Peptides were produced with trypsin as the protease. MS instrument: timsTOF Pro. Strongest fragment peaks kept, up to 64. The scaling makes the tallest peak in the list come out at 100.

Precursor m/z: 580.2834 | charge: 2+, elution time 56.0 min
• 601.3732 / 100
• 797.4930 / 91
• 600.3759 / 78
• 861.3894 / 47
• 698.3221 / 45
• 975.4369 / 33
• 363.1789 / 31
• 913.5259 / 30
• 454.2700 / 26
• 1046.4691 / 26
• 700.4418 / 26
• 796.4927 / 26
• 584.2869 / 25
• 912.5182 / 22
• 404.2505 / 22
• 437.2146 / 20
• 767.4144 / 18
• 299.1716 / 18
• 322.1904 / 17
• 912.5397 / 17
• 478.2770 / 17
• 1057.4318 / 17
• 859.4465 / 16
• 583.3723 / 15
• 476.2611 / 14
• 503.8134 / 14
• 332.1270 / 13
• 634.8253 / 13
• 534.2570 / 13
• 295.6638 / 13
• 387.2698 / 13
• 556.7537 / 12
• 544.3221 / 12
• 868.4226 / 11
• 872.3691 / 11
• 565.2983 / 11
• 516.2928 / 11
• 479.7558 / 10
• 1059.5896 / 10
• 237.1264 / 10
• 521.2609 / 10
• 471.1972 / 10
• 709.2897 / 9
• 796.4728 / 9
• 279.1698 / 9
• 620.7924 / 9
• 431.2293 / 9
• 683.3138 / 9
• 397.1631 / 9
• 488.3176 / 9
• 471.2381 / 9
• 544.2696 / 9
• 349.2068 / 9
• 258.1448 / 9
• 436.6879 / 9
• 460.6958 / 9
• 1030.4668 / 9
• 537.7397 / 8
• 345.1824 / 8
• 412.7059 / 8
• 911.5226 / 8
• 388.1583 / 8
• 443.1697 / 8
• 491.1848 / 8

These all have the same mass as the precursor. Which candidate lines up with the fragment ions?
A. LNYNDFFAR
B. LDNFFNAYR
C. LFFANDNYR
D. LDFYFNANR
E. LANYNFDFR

E, LANYNFDFR. The counts of b and y ions that match are 1 for A, 1 for B, 1 for C, 1 for D and 8 for E.

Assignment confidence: near certain
Explained peaks:
ion	m/z
y6	861.39
y5	698.32
y7	975.44
y8	1046.47
y4	584.29
y3	437.21
b3	299.17
y2	322.19